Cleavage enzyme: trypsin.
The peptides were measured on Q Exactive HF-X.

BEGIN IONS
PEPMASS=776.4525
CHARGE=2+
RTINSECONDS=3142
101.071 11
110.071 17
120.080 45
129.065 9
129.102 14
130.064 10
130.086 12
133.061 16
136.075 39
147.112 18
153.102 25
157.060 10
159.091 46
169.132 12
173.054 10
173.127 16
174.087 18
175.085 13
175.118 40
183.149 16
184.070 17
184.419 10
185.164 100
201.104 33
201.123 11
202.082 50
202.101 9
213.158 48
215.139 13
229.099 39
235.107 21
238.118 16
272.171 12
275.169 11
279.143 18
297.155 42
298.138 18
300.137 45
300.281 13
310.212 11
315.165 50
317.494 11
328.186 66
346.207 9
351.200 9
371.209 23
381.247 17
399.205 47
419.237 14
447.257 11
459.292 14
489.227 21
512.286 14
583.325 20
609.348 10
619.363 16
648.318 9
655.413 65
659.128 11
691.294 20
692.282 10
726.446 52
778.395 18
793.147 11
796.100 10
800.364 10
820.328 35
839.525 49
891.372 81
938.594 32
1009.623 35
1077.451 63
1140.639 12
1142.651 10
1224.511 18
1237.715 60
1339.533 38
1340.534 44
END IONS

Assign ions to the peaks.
{"y1 +K": 147.112, "y2 +Q": 275.169, "y3 +A": 346.207, "y4 +L": 459.292, "y6 +PV": 655.413, "y7 +A": 726.446, "y8 +I": 839.525, "y9 +V": 938.594, "y10 +A": 1009.623, "y12 +PM": 1237.715, "y12 2+": 619.363, "b2 +NS": 202.082, "b3 +L": 315.165, "y1-H2O": 129.102, "y1-NH3": 130.086, "b2-H2O": 184.070, "b3-H2O": 297.155, "b3-NH3": 298.138, "a2": 174.087, "internal PMA": 300.137, "internal PVL": 310.212, "internal VIAP": 381.247, "internal PMAV": 399.205, "internal PMAVI": 512.286, "internal PMAVIA": 583.325, "imm(Q)": 101.071}

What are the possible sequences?
NSLPMAVIAPVLAQK
Probability: 0.99

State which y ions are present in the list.
y1, y2, y3, y4, y6, y7, y8, y9, y10 and y12.